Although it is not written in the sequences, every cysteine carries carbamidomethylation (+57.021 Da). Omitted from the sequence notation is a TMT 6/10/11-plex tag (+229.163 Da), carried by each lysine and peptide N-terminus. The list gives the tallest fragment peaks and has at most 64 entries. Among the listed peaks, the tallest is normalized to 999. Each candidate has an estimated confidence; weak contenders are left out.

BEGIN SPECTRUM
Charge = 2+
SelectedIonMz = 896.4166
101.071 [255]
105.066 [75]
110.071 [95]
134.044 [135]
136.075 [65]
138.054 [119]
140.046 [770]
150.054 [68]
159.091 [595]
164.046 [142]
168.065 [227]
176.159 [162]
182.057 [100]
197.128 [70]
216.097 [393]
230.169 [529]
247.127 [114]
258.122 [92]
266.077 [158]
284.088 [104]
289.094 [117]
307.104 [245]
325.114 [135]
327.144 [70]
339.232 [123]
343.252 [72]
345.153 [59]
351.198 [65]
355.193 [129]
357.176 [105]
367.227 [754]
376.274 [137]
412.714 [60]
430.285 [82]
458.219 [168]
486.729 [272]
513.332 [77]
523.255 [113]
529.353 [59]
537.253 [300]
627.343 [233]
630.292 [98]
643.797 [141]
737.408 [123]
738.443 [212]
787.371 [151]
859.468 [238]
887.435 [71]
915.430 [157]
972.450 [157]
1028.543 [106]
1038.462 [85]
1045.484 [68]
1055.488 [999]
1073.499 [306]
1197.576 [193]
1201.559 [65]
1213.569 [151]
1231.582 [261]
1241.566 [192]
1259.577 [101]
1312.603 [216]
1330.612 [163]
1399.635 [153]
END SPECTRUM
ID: HPYCQGTWASQLD
ID confidence: 99%
Mods: only the fixed ones
Chemical formula: C76[13C]4H115N20[15N]O24S
Mass error: -3.5 ppm
Explained intensity: 61%
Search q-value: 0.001
From protein: SMB domain-containing protein (NEMVEDRAFT_v1g226328, A7RLY4)
Protein positions: 198-210
Species: Nematostella vectensis
Measured neutral mass: 1790.819 Da
Order not shown by the fragments: P2-Y3, S10-Q11
Ion assignments: immonium Q (101.071) | immonium H (110.071) | y1 (134.044) | immonium Y (136.075) | immonium W (159.091) | SQ internal (216.097) | cleaved tag (230.169) | y2 (247.127) | WA internal (258.122) | CQ internal (289.094) | GTW-H2O internal (327.144) | a1 (339.232) | GTW internal (345.153) | y3-H2O (357.176) | b1 (367.227) | b6++ (486.729) | b7++ (537.253) | b3 (627.343) | b8++ (630.292) | b4 (787.371) | a5 (887.435) | b5 (915.430) | b6 (972.450) | b7-H2O (1055.488) | b7 (1073.499) | a8 (1231.582) | b8-H2O (1241.566) | b8 (1259.577) | b9-H2O (1312.603) | b9 (1330.612) | b10-H2O (1399.635)

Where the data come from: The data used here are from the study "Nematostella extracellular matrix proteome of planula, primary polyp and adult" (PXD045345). Source organism: Nematostella vectensis. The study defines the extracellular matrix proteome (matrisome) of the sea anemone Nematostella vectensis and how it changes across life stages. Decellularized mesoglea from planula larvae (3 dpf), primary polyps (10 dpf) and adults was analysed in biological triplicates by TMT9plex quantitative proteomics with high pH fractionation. Protease: trypsin. Data were collected on Q Exactive.